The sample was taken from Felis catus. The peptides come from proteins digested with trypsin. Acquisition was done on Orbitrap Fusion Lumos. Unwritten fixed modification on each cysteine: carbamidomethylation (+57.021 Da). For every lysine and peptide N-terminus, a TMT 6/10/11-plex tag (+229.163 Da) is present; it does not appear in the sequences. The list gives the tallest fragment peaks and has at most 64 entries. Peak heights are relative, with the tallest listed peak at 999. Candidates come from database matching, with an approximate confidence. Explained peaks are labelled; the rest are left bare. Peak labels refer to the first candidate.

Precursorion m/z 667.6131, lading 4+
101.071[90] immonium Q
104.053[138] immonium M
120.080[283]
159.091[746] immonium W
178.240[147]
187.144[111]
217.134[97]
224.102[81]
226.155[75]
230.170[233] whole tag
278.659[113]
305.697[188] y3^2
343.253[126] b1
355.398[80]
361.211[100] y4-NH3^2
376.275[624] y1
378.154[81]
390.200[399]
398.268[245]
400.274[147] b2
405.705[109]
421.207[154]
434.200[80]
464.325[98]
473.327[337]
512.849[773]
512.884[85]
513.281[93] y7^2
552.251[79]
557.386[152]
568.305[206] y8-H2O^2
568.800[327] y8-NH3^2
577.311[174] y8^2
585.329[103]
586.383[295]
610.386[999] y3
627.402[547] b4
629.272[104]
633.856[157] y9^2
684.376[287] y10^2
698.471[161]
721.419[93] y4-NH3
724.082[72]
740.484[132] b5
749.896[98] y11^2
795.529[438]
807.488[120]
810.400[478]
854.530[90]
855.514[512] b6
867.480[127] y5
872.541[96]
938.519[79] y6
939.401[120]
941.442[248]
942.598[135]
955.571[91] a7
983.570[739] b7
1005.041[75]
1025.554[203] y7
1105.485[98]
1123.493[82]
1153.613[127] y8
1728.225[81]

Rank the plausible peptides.
LGLNLDQWMTIQSAEQPHK
ID confidence: high, 99%

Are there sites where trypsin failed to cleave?
No, none.

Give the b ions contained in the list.
b1, b2, b4, b5, b6 and b7.

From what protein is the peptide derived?
NADH dehydrogenase [ubiquinone] iron-sulfur protein 5 (NDUFS5, A0ABI8AEE7), residues 82 to 100.

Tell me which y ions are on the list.
y1, y3, y5, y6, y7, y8, y9, y10 and y11.